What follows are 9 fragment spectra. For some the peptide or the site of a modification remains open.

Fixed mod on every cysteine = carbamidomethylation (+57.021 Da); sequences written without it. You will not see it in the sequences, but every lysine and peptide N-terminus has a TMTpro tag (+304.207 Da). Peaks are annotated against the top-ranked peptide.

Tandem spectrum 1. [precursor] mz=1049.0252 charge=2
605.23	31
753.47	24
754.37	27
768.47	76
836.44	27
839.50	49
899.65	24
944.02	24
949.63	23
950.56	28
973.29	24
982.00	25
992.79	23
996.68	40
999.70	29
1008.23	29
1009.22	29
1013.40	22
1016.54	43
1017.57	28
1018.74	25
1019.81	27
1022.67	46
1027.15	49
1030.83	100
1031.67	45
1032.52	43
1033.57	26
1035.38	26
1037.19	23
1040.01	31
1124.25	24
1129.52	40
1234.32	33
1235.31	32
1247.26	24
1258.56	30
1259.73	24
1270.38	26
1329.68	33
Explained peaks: no ion series assigned
Best candidate: no peptide assigned
Observed mass: 2096.036 Da

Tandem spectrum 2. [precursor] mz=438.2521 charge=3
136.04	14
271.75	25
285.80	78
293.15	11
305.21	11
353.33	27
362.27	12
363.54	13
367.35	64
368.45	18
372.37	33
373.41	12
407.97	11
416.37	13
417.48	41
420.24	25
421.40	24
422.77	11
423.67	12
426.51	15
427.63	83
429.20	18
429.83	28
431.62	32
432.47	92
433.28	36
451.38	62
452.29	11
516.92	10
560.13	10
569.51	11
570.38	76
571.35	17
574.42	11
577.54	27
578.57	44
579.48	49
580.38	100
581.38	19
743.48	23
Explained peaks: no ion series assigned
Best candidate: no reliable match
Observed mass: 1311.734 Da

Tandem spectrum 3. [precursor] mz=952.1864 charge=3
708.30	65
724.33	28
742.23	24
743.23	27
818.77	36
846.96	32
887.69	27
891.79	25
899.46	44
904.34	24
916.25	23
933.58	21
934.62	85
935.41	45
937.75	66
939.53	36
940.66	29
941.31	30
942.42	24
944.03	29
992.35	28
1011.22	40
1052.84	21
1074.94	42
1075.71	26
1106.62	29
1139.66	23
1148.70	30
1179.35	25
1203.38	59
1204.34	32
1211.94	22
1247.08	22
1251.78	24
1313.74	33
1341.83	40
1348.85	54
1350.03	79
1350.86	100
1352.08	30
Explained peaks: no ion series assigned
Best candidate: no peptide assigned
Observed mass: 2853.537 Da

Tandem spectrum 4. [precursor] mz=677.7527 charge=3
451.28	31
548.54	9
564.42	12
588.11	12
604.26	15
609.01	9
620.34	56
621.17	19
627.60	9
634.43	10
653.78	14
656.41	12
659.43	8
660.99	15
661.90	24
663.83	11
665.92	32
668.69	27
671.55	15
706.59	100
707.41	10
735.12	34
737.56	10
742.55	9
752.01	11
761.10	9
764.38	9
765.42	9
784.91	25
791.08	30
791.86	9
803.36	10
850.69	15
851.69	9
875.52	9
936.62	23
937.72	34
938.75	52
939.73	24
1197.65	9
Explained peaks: 451.28 y1 +K | 548.54 y2 +P | 737.56 b1 +K | 850.69 b2 +I | 937.72 b3 +S | 620.34 b7^2+ | 742.55 b9^2+ +PF | 791.08 b10^2+ +P | 851.69 b2 isotope
Best candidate: KISSGSAPFPK, 70%
Observed mass: 2030.236 Da

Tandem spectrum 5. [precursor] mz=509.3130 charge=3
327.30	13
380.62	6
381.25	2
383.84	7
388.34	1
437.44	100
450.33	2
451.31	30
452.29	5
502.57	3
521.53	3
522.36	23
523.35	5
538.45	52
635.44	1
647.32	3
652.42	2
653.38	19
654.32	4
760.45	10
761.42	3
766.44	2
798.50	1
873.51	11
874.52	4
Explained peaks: no ion series assigned
Best candidate: unidentified
Observed mass: 1524.917 Da

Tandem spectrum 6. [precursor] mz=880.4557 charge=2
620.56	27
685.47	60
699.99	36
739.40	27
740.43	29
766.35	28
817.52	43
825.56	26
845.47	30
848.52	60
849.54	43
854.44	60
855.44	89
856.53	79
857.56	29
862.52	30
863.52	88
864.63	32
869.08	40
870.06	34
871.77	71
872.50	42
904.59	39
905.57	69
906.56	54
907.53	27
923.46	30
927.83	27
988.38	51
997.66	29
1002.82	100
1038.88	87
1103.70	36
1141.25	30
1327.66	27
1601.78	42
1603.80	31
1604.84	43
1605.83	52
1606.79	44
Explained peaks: 739.40 y3 +QCK | 997.66 y5 +EE | 1327.66 y8 +GCI | 871.77 p-H2O^2+
Best candidate: QGCIEEQCK, 35%
Observed mass: 1758.897 Da

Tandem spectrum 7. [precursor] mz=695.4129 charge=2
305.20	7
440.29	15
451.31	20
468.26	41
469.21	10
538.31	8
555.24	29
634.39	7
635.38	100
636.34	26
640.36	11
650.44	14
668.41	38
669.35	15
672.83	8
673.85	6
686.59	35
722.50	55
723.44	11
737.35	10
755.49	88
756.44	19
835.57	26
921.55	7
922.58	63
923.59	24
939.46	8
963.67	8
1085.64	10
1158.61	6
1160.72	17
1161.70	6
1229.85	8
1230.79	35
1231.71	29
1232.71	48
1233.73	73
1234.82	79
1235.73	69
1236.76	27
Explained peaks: 451.31 y1 +K | 635.38 y3 +PS | 722.50 y4 +S | 835.57 y5 +L | 922.58 y6 +S | 468.26 b1 +Y | 555.24 b2 +S | 668.41 b3 +L | 755.49 b4 +S | 939.46 b6 +PS | 650.44 b3-H2O | 737.35 b4-H2O | 921.55 b6-H2O | 440.29 a1 | 640.36 a3 | 686.59 p-H2O^2+ | 469.21 b1 isotope | 636.34 y3 isotope | 669.35 b3 isotope | 723.44 y4 isotope | 756.44 b4 isotope | 923.59 y6 isotope
Best candidate: YSLSPSK, 95%
Mass error: -3.5 ppm | Observed mass: 1388.811 Da | Order taken from the database: P5-S6

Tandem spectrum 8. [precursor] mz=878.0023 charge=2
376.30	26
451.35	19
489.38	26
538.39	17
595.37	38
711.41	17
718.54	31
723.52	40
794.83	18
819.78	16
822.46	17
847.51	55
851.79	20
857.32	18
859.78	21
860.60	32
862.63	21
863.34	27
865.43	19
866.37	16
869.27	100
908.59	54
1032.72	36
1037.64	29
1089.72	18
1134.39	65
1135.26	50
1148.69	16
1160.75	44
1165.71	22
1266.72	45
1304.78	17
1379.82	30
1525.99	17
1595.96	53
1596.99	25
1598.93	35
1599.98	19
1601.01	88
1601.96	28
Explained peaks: no ion series assigned
Best candidate: not identified
Observed mass: 1753.990 Da

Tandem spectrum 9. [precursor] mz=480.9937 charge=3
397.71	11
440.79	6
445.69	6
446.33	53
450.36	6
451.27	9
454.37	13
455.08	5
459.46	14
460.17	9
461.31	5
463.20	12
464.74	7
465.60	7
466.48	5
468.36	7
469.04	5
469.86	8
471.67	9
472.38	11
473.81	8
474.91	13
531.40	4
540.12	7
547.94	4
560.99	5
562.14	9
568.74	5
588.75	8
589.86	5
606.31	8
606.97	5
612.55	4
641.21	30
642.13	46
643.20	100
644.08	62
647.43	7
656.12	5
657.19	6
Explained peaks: no ion series assigned
Best candidate: no confident match
Observed mass: 1439.959 Da

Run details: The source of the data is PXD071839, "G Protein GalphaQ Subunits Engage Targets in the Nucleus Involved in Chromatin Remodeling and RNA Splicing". Source species: Homo sapiens. The sample: strain: HEK293A; material: cells; extract: streptavidin pulldown of biotinylated proteins; multiplexed conditions: Galphaq(Q209L)-TurboID, Galphaq(wild type)-TurboID, TurboID-CaaX control. Enzyme: trypsin. The peptide ions were fragmented by CID; the mass spectrometer was Orbitrap Fusion. Fragments were measured at unit resolution, so match them within 0.5 m/z.